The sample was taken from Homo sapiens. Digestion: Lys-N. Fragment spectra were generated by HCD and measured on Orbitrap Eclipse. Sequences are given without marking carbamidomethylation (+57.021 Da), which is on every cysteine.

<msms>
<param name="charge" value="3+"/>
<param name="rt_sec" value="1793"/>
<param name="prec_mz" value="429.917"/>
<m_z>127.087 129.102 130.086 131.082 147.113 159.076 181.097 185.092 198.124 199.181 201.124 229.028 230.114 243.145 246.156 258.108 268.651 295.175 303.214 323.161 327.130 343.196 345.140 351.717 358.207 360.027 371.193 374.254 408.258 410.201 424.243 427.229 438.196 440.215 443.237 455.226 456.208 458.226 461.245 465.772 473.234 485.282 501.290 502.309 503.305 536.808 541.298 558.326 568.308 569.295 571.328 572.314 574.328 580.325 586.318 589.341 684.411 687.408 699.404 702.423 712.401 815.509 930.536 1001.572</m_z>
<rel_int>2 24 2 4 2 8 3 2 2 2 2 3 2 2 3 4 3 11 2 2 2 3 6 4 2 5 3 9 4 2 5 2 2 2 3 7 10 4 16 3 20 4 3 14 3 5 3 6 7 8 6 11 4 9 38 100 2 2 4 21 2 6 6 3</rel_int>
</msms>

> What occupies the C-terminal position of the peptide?
Lysine [K].

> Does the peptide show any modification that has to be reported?
Negative.

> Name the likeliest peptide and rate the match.
- KSAADLISQARK | 99%

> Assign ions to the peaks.
129.102,y1-H2O
130.086,y1-NH3
131.082,SA-CO internal
147.113,y1
159.076,SA internal
198.124,b2-H2O
201.124,IS internal
230.114,SAA internal
243.145,y4-NH3(2+)
258.108,AAD internal
295.175,y5(2+)
303.214,y2
345.140,SAAD internal
351.717,y6(2+)
358.207,b4
371.193,AADL internal
374.254,y3
408.258,y7(2+)
424.243,precursor-NH3(3+)
443.237,SQAR internal
455.226,b5-H2O
456.208,b5-NH3
465.772,y8(2+)
473.234,b5
485.282,y4-NH3
501.290,y9(2+)
502.309,y4
536.808,y10(2+)
558.326,a6
568.308,b6-H2O
569.295,b6-NH3
572.314,y5-NH3
580.325,y11(2+)
586.318,b6
589.341,y5
684.411,y6-H2O
699.404,b7
702.423,y6
815.509,y7
930.536,y8
1001.572,y9

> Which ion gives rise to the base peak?
The annotation at m/z 589.341 is y5, which stands for the last 5 residues (SQARK), charge 1+.